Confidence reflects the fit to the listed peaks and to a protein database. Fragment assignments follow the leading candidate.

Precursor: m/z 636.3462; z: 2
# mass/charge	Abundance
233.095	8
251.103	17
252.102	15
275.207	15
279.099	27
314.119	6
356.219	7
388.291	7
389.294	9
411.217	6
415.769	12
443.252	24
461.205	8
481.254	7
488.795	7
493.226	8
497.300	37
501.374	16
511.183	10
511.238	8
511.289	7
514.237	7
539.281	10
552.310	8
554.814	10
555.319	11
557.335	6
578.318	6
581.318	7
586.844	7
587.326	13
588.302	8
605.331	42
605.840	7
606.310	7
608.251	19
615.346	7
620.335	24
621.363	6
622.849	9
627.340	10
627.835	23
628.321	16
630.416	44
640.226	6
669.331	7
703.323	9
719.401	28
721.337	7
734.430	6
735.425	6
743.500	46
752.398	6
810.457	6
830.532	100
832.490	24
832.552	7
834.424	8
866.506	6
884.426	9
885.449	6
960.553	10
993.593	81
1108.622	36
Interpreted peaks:
275.207 → y(2)
388.291 → y(3)
501.374 → y(4)
630.416 → y(5)
743.500 → y(6)
830.532 → y(7)
415.769 → y(7)^2
993.593 → y(8)
497.300 → y(8)^2
1108.622 → y(9)
554.814 → y(9)^2
279.099 → b(2)
511.183 → b(4)-18
251.103 → a(2)
627.340 → p-18^2
627.835 → p-17^2
356.219 → int. LEL
493.226 → int. YSLE
555.319 → y(9)^2+i
Match: YDYSLELLKK (near certain)
Molecular formula: C60H94N12O18; Monoisotopic mass: 1270.6809 Da; Precursor error: -2.4 ppm; Matched intensity: 52%; Precursor neutral mass: 1270.678 Da

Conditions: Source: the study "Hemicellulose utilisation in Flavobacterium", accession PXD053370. The biological source of the sample is Flavobacterium sp. F52. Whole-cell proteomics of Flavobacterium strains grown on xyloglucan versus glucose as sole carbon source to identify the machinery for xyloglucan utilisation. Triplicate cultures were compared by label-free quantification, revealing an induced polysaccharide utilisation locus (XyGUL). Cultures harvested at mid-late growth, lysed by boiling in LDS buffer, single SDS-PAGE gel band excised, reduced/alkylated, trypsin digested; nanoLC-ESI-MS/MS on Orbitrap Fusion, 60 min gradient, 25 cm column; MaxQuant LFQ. Sample conditions: strain: DSM2064 (UW101); material: whole cells; medium: minimal A medium with glucose. Proteins were subjected to digestion with trypsin. Mass spectrometer used: Orbitrap Fusion.